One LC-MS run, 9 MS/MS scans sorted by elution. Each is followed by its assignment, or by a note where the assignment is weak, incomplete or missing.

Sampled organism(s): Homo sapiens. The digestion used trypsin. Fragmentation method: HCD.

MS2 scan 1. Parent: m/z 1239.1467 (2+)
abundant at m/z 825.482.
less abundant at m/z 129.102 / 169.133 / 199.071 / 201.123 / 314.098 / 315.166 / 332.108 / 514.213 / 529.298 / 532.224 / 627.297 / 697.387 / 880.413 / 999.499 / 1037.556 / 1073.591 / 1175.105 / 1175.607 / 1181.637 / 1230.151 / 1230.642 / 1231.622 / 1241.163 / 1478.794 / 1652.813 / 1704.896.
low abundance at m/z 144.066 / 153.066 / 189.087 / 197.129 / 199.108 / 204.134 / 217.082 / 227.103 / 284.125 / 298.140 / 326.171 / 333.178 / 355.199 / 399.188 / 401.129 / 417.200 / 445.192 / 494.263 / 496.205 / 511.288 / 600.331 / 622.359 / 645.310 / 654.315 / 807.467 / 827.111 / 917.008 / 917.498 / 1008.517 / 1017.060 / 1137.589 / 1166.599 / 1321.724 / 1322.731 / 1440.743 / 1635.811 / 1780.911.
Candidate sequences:
  DTDISIKPEGVREPDKPAPVEGK (confident)
Fragment matches: 825.482 y8; 1230.642 p-17^2+; 1652.813 b15; 529.298 y5; 514.213 b5-18; 199.071 b2-18; 1230.151 p-18^2+; 697.387 y7; 1073.591 y20^2+; 129.102 y1-18; 1704.896 y16; 314.098 b3-18; 332.108 b3; 315.166 y3-18; 1181.637 y22^2+; 627.297 b6-18; 1037.556 y10; 169.133 internal-PV-28; 201.123 internal-IS; 532.224 b5; 1478.794 y14; 999.499 b9; 1137.589 b21^2+; 217.082 b2; 197.129 internal-PV; 326.171 internal-PVE; 1440.743 b13; 511.288 y5-18; 807.467 y8-18; 1780.911 b16; 445.192 b4; 204.134 y2; 645.310 b6; 917.008 y17^2+; 189.087 a2; 417.200 a4; 1166.599 y11; 284.125 internal-PEG; 600.331 y6; 199.108 internal-PE-28; 355.199 internal-KPE; 227.103 internal-PE; 494.263 internal-PAPVE; 1017.060 y19^2+; 333.178 y3

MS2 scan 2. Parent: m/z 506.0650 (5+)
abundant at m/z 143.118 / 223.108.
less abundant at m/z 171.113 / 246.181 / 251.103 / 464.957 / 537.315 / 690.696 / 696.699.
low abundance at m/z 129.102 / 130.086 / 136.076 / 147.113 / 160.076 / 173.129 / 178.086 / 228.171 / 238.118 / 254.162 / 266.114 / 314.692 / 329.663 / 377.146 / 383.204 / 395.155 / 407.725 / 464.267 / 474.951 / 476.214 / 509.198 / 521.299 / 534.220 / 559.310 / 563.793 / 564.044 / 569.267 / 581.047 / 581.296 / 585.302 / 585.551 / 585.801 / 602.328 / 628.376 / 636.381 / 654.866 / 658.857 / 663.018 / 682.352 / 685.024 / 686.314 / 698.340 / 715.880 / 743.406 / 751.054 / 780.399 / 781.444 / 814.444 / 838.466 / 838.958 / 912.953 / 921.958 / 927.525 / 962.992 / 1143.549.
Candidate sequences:
  GLSYETAENPRPVGQLADRPEVK (confident)
Fragment matches: 143.118 a2; 246.181 y2; 171.113 b2; 136.076 imm. Y; 521.299 y14^3+; 129.102 y1-18; 147.113 y1; 559.310 y15^3+; 314.692 y5^2+; 814.444 y7; 781.444 y14^2+; 130.086 y1-17; 464.267 y8^2+; 407.725 y7^2+; 228.171 y2-18; 602.328 y16^3+; 654.866 y12^2+; 743.406 y6; 628.376 y5; 838.466 y15^2+; 383.204 internal-RPE; 927.525 y8

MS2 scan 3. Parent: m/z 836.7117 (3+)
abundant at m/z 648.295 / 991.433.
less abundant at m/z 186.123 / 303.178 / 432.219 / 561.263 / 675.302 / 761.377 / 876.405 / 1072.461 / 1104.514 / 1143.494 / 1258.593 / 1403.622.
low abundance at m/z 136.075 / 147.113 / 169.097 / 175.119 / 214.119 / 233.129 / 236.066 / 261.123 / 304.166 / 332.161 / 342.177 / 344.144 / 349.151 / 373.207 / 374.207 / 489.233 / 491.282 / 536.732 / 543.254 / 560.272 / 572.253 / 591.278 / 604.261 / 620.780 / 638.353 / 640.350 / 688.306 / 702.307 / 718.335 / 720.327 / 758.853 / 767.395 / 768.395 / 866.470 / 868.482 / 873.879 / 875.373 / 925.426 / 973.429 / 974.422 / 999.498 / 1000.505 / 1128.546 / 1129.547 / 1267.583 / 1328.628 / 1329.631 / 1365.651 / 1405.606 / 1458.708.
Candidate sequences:
  DHLLEESTFAPYIDDLSEEQR with an M+1 precursor (fairly confident)
Fragment matches: 648.295 y5; 991.433 y8; 876.405 y7; 761.377 y6; 561.263 y4; 303.178 y2; 1104.514 y9; 432.219 y3; 925.426 b8; 261.123 internal-PY; 233.129 internal-PY-28; 175.119 y1; 344.144 internal-IDD; 169.097 internal-AP; 332.161 internal-APY; 543.254 y4-18; 489.233 internal-PYID; 604.261 internal-PYIDD; 374.207 internal-PYI; 718.335 y12^2+; 1267.583 y10; 136.075 imm. Y; 973.429 y8-18

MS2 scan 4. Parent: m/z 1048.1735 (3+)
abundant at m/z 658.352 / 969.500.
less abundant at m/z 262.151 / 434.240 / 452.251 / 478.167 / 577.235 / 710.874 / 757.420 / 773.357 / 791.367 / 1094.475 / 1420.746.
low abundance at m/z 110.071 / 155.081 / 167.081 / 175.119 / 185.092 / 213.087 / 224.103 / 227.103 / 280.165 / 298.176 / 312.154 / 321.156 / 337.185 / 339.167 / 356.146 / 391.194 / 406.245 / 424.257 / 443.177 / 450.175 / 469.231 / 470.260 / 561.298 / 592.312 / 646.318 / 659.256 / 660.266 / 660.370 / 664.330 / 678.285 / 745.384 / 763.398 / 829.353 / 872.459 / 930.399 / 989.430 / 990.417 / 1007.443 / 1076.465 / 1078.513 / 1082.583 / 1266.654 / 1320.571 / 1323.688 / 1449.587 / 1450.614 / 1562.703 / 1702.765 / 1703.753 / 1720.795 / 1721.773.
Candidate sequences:
  [Acetyl]-ENGHVTISESPEELGTPGPSLPDVPGIESR (fairly confident)
Fragment matches: 658.352 y6; 969.500 y9; 757.420 y7; 710.874 y14^2+; 452.251 internal-PGPSL; 262.151 y2; 1420.746 y14; 213.087 internal-PD; 356.146 internal-PEE; 391.194 y3; 280.165 internal-PSL-18; 1323.688 y13; 155.081 internal-PG; 312.154 internal-PDV; 1082.583 y10; 227.103 internal-PE; 561.298 y5; 185.092 internal-SP; 167.081 internal-SP-18; 1078.513 b21-18^2+; 110.071 imm. H; 175.119 y1; 339.167 internal-PGPS; 443.177 internal-ESPE; 298.176 internal-PSL; 469.231 internal-PEEL

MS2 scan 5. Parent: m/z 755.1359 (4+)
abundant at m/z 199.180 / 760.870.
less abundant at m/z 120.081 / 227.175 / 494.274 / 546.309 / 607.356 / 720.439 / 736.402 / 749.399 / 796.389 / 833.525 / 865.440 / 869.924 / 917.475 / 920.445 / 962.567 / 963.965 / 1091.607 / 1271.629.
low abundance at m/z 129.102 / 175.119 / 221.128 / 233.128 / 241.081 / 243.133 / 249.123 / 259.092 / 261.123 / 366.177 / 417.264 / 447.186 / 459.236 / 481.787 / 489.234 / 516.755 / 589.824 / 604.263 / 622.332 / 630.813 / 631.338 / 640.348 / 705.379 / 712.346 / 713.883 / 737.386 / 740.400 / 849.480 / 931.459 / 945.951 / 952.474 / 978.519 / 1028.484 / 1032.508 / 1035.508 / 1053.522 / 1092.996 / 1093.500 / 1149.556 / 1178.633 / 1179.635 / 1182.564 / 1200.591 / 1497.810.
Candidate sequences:
  IIKDHLLEESTFAPYIDDLSEEQRR (confident)
Fragment matches: 760.870 y12^2+; 199.180 a2; 869.924 y14^2+; 796.389 y13^2+; 227.175 b2; 607.356 b5; 720.439 b6; 920.445 y15^2+; 963.965 y16^2+; 833.525 b7; 749.399 b13^2+; 917.475 y7; 120.081 imm. F; 546.309 b9^2+; 962.567 b8; 494.274 internal-IKDH; 1091.607 b9; 1093.500 y18^2+ 13C; 713.883 b12^2+; 604.263 internal-PYIDD; 631.338 b11-18^2+; 516.755 y8^2+; 1028.484 y17^2+; 233.128 internal-PY-28; 640.348 b11^2+; 489.234 internal-PYID; 261.123 internal-PY; 1092.996 y18^2+; 712.346 y11^2+; 243.133 internal-LE; 175.119 y1; 481.787 b8^2+; 221.128 internal-TF-28; 740.400 b13-18^2+; 259.092 internal-EE; 366.177 internal-DHL; 630.813 y10^2+; 249.123 internal-TF; 241.081 internal-EE-18; 417.264 b7^2+; 1032.508 y8; 589.824 b10^2+; 1149.556 y19^2+; 1179.635 b10 13C; 1178.633 b10

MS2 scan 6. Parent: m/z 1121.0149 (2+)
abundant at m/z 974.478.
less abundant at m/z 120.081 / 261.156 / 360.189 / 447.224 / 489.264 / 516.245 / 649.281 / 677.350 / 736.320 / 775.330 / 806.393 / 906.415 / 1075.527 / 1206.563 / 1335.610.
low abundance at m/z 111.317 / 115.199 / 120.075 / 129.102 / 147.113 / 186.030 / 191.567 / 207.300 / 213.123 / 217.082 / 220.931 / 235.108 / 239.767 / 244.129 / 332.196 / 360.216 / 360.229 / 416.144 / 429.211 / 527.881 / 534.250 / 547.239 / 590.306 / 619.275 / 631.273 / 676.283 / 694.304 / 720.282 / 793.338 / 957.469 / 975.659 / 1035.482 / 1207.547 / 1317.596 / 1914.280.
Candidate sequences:
  [Acetyl]-GLFSSDSGIEMTPAESTEVNK (confident)
Fragment matches: 974.478 y9; 1075.527 y10; 775.330 b8-18; 360.189 b3; 261.156 y2; 120.081 imm. F; 447.224 b4; 1335.610 y12; 906.415 b9; 677.350 y6; 1206.563 y11; 516.245 b5-18; 649.281 b6; 806.393 y7; 736.320 b7; 489.264 y4; 332.196 a3; 793.338 b8; 1317.596 y12-18; 213.123 b2; 360.229 y3; 957.469 y9-17; 631.273 b6-18; 590.306 y5; 1035.482 b10; 129.102 y1-18; 429.211 b4-18; 244.129 y2-17; 147.113 y1; 534.250 b5; 217.082 internal-ES; 235.108 internal-FS

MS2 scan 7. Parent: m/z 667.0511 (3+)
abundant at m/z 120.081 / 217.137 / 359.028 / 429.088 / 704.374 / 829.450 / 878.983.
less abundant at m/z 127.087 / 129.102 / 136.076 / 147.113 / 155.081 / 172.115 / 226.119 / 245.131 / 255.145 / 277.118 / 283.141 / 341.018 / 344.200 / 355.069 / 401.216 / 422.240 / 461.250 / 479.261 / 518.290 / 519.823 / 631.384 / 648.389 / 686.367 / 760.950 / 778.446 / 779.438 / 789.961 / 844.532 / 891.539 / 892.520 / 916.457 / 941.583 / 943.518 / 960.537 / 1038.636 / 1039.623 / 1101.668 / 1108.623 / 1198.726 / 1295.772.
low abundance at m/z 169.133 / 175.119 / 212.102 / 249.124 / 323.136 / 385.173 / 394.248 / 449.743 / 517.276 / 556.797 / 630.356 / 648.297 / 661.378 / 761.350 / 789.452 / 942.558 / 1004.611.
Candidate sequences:
  GPGPLGPGAPPPLLFLNKQ[Deamidated]K (leaning)
  GPGPLGPGAPPPLLFLN[Deamidated]KQK (doubtful)
Fragment matches (first sequence): 704.374 b9; 120.081 imm. F; 648.389 y11^2+; 479.261 b6; 778.446 y6; 422.240 b5; 518.290 y4; 686.367 b9-18; 631.384 y5; 1108.623 b13; 1101.668 y9; 891.539 y7; 461.250 b6-18; 155.081 b2; 760.950 y14^2+; 129.102 y1-18; 1198.726 y10; 226.119 internal-PGA; 1295.772 y11; 127.087 a2; 147.113 y1; 283.141 internal-GPGA; 789.961 y15^2+ 13C; 212.102 b3; 789.452 y15^2+; 394.248 a5; 1004.611 y8; 661.378 p-17^3+; 517.276 internal-PGAPPP

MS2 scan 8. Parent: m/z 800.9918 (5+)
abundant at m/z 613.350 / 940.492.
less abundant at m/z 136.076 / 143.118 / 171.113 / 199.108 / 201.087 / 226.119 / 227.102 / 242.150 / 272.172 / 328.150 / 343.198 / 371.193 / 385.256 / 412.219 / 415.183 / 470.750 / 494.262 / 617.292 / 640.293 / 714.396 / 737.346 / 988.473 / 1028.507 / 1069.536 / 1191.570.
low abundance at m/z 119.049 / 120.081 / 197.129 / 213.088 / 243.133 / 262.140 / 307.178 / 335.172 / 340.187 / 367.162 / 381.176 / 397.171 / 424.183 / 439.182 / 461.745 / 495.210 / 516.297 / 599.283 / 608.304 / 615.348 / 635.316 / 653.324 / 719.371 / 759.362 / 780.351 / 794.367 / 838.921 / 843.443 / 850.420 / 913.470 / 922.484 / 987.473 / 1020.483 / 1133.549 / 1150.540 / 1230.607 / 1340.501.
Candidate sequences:
  [Acetyl]-GLAEPGSFLDYPSTEPQPGPELPPGDGALEPETPMLPR (tentative)
Fragment matches: 940.492 y8; 613.350 y5; 714.396 y6; 136.076 imm. Y; 227.102 internal-EP; 272.172 y2; 328.150 internal-TEP; 1028.507 y20-17^2+; 242.150 internal-GAL; 470.750 y8^2+; 171.113 internal-TP-28; 201.087 internal-AE; 494.262 internal-PGPEL; 617.292 internal-PGSFLD; 371.193 internal-GALE; 640.293 internal-PSTEPQ; 226.119 internal-PQ; 199.108 internal-TP; 1069.536 y9; 385.256 y3; 415.183 internal-PSTE; 843.443 y7; 381.176 internal-PGPE; 367.162 internal-PPGD; 838.921 y16^2+; 243.133 internal-EL; 516.297 y4; 922.484 y8-18; 307.178 y5^2+; 424.183 internal-PPGDG; 340.187 internal-PEL; 461.745 y8-18^2+; 120.081 imm. F

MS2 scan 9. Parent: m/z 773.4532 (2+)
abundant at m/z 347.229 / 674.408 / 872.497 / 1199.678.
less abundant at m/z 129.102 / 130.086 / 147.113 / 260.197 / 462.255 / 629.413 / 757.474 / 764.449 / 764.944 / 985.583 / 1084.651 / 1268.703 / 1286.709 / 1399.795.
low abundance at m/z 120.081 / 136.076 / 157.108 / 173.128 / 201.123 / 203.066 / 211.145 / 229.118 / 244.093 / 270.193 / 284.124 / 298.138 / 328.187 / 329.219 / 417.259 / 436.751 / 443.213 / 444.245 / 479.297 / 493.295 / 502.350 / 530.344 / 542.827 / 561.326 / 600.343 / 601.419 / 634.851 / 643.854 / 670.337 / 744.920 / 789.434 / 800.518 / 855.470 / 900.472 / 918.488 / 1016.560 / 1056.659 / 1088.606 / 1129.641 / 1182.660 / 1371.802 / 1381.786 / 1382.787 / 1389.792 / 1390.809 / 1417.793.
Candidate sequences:
  RLFLVQDLVDSLK (confident)
Fragment matches: 347.229 y3; 872.497 b7; 1199.678 b10; 674.408 y6; 147.113 y1; 764.944 p-17^2+; 462.255 y4; 1084.651 b9; 985.583 b8; 1399.795 b12; 129.102 y1-18; 130.086 y1-17; 764.449 p-18^2+; 1286.709 b11; 629.413 b5; 260.197 y2; 1268.703 b11-18; 757.474 b6; 530.344 b4; 493.295 b8^2+; 1371.802 a12; 542.827 b9^2+; 561.326 y5; 643.854 b11^2+; 1056.659 a9; 789.434 y7; 173.128 internal-SL-28; 120.081 imm. F; 417.259 b3; 201.123 internal-SL; 1016.560 y9; 203.066 internal-DS; 855.470 b7-17; 1382.787 b12-18 13C; 444.245 y4-18; 634.851 b11-18^2+; 900.472 y8-17; 600.343 b10^2+; 244.093 internal-QD; 1381.786 b12-18; 436.751 b7^2+; 1389.792 y12; 329.219 y3-18; 270.193 b2; 601.419 a5; 1182.660 b10-17; 328.187 internal-DLV; 443.213 internal-DLVD; 1129.641 y10; 229.118 internal-DL; 502.350 a4